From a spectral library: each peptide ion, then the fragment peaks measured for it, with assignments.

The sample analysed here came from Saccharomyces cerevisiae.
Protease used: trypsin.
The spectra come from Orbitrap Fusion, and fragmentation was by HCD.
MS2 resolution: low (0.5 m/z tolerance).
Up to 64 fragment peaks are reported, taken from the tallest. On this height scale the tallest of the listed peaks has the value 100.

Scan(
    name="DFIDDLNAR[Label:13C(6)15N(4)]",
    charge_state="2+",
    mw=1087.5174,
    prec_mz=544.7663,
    mz=np.array([120.08,129.05,130.05,136.05,159.02,171.05,175.04,183.12,185.13,186.13,187.11,199.18,200.15,201.13,217.03,227.13,228.17,229.14,233.18,234.22,235.12,236.06,241.13,251.12,256.08,258.11,259.13,263.07,264.01,286.17,300.06,341.15,342.09,344.12,370.22,387.76,410.20,413.43,483.29,484.27,536.12,540.22,557.28,598.25,599.24,672.28,686.27,687.36,712.57,713.35,714.27,773.34,774.37,775.38,803.33,804.35,809.40,826.40,827.39,833.32,863.31,902.39,974.53,976.35]),
    i=np.array([25,4,5,6,11,4,9,4,8,4,5,17,4,8,5,5,4,6,7,4,100,15,8,8,4,20,4,40,7,6,4,4,4,5,7,5,12,5,23,6,4,4,8,24,9,5,4,6,4,79,29,4,7,4,15,4,4,49,26,4,21,4,4,4]),
    ann=["F immonium","","","","","","","","y(1)","","","","","","","","","","","","a(2)","","","","y(2)","","","b(2)","","","","","","","y(3)","","","","y(4)","y(4) 13C","","","","y(5)","y(5) 13C","","","","","y(6)","y(6) 13C","","","","","","y(7)-NH3","y(7)","y(7) 13C","b(7)","","","",""]
)
Estimated probability: 99%